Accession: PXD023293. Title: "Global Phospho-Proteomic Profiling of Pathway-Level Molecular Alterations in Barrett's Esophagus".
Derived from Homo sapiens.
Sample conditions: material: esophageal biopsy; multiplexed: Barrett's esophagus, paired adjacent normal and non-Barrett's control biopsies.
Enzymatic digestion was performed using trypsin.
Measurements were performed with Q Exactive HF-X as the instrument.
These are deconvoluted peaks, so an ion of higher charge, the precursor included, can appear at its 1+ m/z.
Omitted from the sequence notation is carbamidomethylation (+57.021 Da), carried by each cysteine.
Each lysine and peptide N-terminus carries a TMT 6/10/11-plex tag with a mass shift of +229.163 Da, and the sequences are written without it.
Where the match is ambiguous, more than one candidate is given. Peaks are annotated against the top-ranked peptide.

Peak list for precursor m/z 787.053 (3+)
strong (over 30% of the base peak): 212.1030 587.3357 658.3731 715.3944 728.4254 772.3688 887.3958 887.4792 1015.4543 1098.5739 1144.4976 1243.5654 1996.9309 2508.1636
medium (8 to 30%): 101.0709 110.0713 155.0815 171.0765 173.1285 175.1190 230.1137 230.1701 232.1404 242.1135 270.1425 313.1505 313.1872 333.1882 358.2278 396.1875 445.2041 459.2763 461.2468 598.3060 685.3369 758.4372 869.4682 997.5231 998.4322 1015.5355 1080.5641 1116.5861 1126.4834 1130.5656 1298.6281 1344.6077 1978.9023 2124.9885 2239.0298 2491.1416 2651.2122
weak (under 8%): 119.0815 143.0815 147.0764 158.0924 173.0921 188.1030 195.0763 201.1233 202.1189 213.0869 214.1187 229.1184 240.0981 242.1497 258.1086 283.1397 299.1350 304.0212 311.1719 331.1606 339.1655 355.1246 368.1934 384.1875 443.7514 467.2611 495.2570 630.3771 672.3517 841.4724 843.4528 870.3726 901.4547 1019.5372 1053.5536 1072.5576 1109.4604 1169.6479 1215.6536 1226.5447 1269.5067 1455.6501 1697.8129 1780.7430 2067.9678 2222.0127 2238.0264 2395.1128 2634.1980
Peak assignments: {"y1": 175.12, "y2": 232.14, "y3": 333.19, "y4": 461.25, "y5": 598.31, "y6": 685.34, "y7": 772.37, "y8": 887.40, "y9": 1015.45, "y10": 1144.50, "y11": 1243.57, "y12": 1344.61, "b1": 358.23, "b2": 459.28, "b3": 587.34, "b4": 658.37, "b5": 715.39, "b7": 887.48, "b8": 1015.54, "b9": 1116.59, "b10": 1215.65, "y1-NH3": 158.09, "y8-NH3": 870.37, "y9-NH3": 998.43, "y10-H2O": 1126.48, "y11-NH3": 1226.54, "y13-NH3": 1455.65, "b7-H2O": 869.47, "b8-H2O": 997.52, "b9-H2O": 1098.57, "a4": 630.38, "internal AT-H2O": 155.08, "internal AT": 173.09, "internal TV-CO": 173.13, "internal TV": 201.12, "internal TQ-CO": 202.12, "internal TQ-H2O": 212.10, "internal VE": 229.12, "internal TQ": 230.11, "internal EQ-H2O": 240.10, "internal EQ": 258.11, "internal TQT-H2O": 313.15, "internal TQT": 331.16, "immonium Q": 101.07, "immonium H": 110.07, "tag ion": 230.17}
Peptide: QTQAGATQTVEQDSSHQTGR
Match confidence: firm
Modified residues: only the fixed ones
Calculated mass: 2358.1363 Da
Backbone bonds with an ion: 18 of 19
Source protein: Cornulin (CRNN, Q9UBG3)
Protein's organism: Homo sapiens
Neutral mass: 2358.137 Da
Peptide ends: one end was not made by the enzyme
Residues whose order the peaks leave open: A6-T7